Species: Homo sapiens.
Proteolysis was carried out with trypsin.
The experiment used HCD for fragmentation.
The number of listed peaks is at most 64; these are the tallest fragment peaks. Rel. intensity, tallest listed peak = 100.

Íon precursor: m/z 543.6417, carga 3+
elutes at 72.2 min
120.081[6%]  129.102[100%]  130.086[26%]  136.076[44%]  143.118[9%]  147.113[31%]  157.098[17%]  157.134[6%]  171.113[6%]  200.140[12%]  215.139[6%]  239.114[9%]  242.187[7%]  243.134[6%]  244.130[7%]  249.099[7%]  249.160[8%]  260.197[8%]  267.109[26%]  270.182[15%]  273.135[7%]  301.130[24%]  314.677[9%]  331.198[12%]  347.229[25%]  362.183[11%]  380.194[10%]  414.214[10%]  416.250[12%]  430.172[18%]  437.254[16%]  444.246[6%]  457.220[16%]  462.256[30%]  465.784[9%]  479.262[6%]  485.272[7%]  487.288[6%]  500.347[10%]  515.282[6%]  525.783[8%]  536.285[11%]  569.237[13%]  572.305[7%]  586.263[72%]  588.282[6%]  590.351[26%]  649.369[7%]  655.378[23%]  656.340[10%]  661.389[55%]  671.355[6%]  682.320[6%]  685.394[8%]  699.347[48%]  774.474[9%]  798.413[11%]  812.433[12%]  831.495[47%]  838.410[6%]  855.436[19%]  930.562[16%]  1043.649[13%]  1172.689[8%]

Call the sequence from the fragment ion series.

The precursor at m/z 543.6417, charge 3+, has a neutral mass of 1627.903 Da.

The y series goes from the C-terminus, and its starting value is water plus a proton (19.018):
y1 147.113: +128.095 = K
y2 260.197: +113.084 = L/I
y3 347.229: +87.032 = S
y4 462.256: +115.027 = D
y5 590.351: +128.095 = K
y6 661.389: +71.038 = A
y7 774.474: +113.085 = L/I
y8 831.495: +57.021 = G
y9 930.562: +99.067 = V
y10 1043.649: +113.087 = L/I
y11 1172.689: +129.040 = E
Whole peptide (MH+) minus the last y ion: 456.22 = a gap, not read here

b series read N-terminus first; origin at a proton (1.007):
b ion 157.098: +156.091 = a gap that could be R, or G + V
b ion 457.220: +300.122 = a gap that could be H + Y, or N + W
b ion 586.263: +129.043 = E
b ion 699.347: +113.084 = L/I
b ion 798.413: +99.066 = V
b ion 855.436: +57.023 = G

That gives [156.091][300.122]ELVGLAKDSLK; these steps do not settle the rest. Mass does not tell L from I, so L stands for either.

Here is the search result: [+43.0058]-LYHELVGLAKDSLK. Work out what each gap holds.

[+43.0058]-L weighs 156.090, for the gap of 156.091.
YH weighs 300.122, for the gap of 300.122.
Total: 1627.893 Da calculated, 1627.903 Da from the precursor.

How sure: very high
Annotation:
| m/z | ion |
|---|---|
| 129.102 | a(1) |
| 586.263 | b(4) |
| 661.389 | y(6) |
| 699.347 | b(5) |
| 831.495 | y(8) |
| 136.076 | immonium Y |
| 147.113 | y(1) |
| 462.256 | y(4) |
| 590.351 | y(5) |
| 130.086 | y(1)-17 |
| 267.109 | HE internal |
| 347.229 | y(3) |
| 301.130 | YH internal |
| 655.378 | y(12)^2+ |
| 855.436 | b(7) |
| 430.172 | YHE internal |
| 157.098 | b(1) |
| 457.220 | b(3) |
| 930.562 | y(9) |
| 437.254 | y(12)^3+ |
| 270.182 | LVG internal |
| 1043.649 | y(10) |
| 331.198 | y(6)^2+ |
| 416.250 | y(8)^2+ |
| 200.140 | AK internal |
| 362.183 | HEL-18 internal |
| 798.413 | b(6) |
| 380.194 | HEL internal |
| 465.784 | y(9)^2+ |
| 239.114 | HE-28 internal |
| 774.474 | y(7) |
| 143.118 | GL-28 internal |
| 1172.689 | y(11) |
| 260.197 | y(2) |
| 273.135 | YH-28 internal |
| 244.130 | KD internal |
| 242.187 | y(2)-18 |
| 249.099 | HE-18 internal |
| 444.246 | y(4)-18 |
| 171.113 | GL internal |
| 215.139 | EL-28 internal |
| 243.134 | EL internal |
| 671.355 | a(5) |
| 479.262 | HELV internal |